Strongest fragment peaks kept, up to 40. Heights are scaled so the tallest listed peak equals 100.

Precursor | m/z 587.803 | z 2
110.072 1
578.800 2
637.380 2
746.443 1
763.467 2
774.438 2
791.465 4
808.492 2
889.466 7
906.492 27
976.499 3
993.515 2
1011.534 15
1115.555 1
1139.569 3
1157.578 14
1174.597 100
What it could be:
1. RLREVHDSY (90%)
Formula: C50H79N17O16 | Calculated mass: 1173.5891 Da | Explained intensity: 81% | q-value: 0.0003 | From protein: Synemin (SYNM, O15061) | Protein's organism: Homo sapiens | Neutral mass: 1173.591 Da
Marked peaks: Imm-H (110.072); p-H2O++ (578.800); b5-NH3+ (637.380); a6+ (763.467); b6-NH3+ (774.438); b6+ (791.465); b7-NH3+ (889.466); b7+ (906.492); b8-NH3+ (976.499); b8+ (993.515); p+ (1174.597)

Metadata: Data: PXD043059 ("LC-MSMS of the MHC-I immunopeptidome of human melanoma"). Source species: Homo sapiens. Experimental condition: extract: MHC class I immunoprecipitated peptides. Enzyme field: none; sample not digested. Acquisition instrument: orbitrap.